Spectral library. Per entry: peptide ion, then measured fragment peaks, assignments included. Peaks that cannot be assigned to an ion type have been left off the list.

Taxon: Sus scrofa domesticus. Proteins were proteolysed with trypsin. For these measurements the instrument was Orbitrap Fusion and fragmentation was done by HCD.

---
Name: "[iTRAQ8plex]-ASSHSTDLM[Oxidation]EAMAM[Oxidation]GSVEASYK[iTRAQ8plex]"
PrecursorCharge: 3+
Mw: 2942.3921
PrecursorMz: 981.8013
MZ: [110.0715, 136.0760, 205.0644, 277.0852, 348.1220, 376.2442, 387.7038, 451.3131, 463.2774, 486.7352, 495.7412, 550.3125, 552.2834, 614.3768, 616.7964, 625.8012, 659.3738, 681.3204, 687.3693, 690.3223, 701.4106, 716.8351, 725.8409, 772.4465, 774.4025, 791.3606, 826.8829, 901.4933, 990.4744, 1000.5571, 1087.5977, 1103.5598, 1144.6096, 1298.6776]
abundance: [6, 7, 11, 8, 12, 23, 9, 62, 9, 13, 91, 13, 40, 23, 7, 54, 10, 10, 20, 88, 32, 14, 100, 35, 11, 14, 9, 29, 36, 14, 8, 21, 21, 8]
ann: ["imm. H", "imm. Y", "internal-M[Oxidation]G", "internal-M[Oxidation]E", "internal-M[Oxidation]EA", "b1", "b5 2+", "y1", "b2", "b7-H2O 2+", "b7 2+", "b3", "b8 2+", "y2", "b9-H2O 2+", "b9 2+", "a4", "b10-H2O 2+", "b4", "b10 2+", "y3", "b11-H2O 2+", "b11 2+", "y4", "b5", "b12 2+", "b13 2+", "y5", "b7", "y6", "y7", "b8", "y8", "y10-CH4SO"]
Confidence in the match: very strong, 99%

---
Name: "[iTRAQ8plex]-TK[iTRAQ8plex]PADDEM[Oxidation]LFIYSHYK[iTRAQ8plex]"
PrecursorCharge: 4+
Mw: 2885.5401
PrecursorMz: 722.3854
MZ: [110.0716, 136.0760, 225.0988, 376.2192, 388.1618, 399.1510, 406.2530, 419.7846, 451.3137, 501.2669, 528.1935, 561.3387, 614.3778, 618.8516, 683.3730, 751.4364, 756.8909, 813.4343, 886.9686, 1001.5320, 1114.6117]
abundance: [91, 50, 19, 28, 12, 18, 17, 59, 100, 12, 11, 39, 98, 55, 79, 41, 88, 50, 24, 36, 12]
ann: ["imm. H", "imm. Y", "internal-SH", "y3 2+", "internal-YSH", "internal-PADD", "b1", "b2 2+", "y1", "y5 2+", "internal-PADDE", "b5 2+", "y2", "b6 2+", "b7 2+", "y3", "b8 2+", "b9 2+", "b10 2+", "y5", "y6"]
Confidence in the match: very strong, 99%